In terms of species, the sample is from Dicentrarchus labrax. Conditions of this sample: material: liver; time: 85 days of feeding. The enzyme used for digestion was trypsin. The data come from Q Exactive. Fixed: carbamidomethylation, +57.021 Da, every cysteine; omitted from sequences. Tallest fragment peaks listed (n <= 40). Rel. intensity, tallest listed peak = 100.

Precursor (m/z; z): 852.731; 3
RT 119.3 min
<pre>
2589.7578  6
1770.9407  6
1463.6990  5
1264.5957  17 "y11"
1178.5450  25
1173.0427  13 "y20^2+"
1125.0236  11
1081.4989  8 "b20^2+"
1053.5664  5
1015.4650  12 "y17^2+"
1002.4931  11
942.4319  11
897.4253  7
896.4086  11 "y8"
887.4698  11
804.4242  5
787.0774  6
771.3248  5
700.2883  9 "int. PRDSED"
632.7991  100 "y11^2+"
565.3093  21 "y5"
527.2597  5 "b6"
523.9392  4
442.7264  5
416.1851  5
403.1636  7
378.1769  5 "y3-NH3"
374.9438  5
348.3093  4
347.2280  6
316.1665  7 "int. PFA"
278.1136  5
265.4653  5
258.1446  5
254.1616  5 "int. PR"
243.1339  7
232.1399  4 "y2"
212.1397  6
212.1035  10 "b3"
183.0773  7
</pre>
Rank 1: GGPPFAFVQFEDPRDSEDAVYGR
Estimated confidence: strong, 90%
Could also be: none
PTMs: none; Monoisotopic mass: 2555.1717 Da; Bonds covered: 7 of 22; Measured neutral mass: 2555.171 Da